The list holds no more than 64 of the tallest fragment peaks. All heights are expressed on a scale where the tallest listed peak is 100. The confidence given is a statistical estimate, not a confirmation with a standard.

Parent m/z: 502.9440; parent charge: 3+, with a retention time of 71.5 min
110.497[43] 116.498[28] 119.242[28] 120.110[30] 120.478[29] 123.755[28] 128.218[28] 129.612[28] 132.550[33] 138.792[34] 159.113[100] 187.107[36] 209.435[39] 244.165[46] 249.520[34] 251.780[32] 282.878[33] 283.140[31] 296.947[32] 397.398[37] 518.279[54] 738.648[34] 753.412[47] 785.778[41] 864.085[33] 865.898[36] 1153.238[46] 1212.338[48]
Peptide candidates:
- SVLATPGQLHAAWR (prob. 60%)
Measured neutral mass: 1505.810 Da
Interpreted peaks:
mz,ion
159.113,a(2)
187.107,b(2)
283.140,int PGQ
518.279,y(9)²⁺
753.412,y(6)

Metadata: organism=Sparus aurata. Experimental condition: material: skin mucus; treatment: hypoxia. Digestion was done with trypsin. Measured on Q Exactive.